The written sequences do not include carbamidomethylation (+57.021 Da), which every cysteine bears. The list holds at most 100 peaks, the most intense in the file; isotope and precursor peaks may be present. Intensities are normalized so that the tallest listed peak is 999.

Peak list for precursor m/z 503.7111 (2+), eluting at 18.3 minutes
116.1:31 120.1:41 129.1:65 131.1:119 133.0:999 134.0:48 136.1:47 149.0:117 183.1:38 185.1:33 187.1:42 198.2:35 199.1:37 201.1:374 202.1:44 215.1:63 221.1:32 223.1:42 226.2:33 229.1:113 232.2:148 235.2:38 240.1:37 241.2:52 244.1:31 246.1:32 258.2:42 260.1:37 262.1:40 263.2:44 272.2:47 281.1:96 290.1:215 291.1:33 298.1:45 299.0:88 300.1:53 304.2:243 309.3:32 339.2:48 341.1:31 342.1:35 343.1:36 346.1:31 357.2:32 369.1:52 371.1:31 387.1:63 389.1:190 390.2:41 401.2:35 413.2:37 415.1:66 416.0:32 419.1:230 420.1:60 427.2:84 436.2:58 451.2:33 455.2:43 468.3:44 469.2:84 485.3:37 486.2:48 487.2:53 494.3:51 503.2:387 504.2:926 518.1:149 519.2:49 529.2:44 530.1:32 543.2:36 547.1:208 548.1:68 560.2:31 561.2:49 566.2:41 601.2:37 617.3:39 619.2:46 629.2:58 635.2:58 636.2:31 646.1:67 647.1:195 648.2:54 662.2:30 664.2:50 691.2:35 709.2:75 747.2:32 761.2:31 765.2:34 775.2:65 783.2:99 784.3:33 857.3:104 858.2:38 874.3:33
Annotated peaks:
m/z 133.0: y1
m/z 201.1: a2
m/z 215.1: y2-NH3
m/z 229.1: b2
m/z 232.2: y2
m/z 343.1: y3-NH3
m/z 371.1: b3-H2O
m/z 389.1: b3
m/z 390.2: b3 13C
m/z 518.1: b4
m/z 519.2: b4 13C
m/z 629.2: b5-H2O
m/z 647.1: b5
m/z 648.2: b5 13C
m/z 775.2: b6
m/z 857.3: b7-NH3
m/z 858.2: b7-NH3 13C
Putative peptide: DICEEQVN
Assignment confidence: near certain
Elemental formula: C39H63N11O18S
Precursor mass error: +0.3 ppm
Cleavages seen: 6 of 7
From protein: Complement C3 (C3, P01024)
Neutral mass: 1005.408 Da
Order taken from the database: D1-I2

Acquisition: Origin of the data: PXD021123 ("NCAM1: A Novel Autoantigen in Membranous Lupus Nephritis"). The specimen is from Homo sapiens. Recorded for this sample: material: frozen kidney biopsy tissue; extract: IgG co-immunoprecipitation (protein G beads). The digesting enzyme was trypsin. The spectra come from Orbitrap Fusion Lumos, and fragmentation was by HCD. Fragment m/z values are accurate only to about 0.5.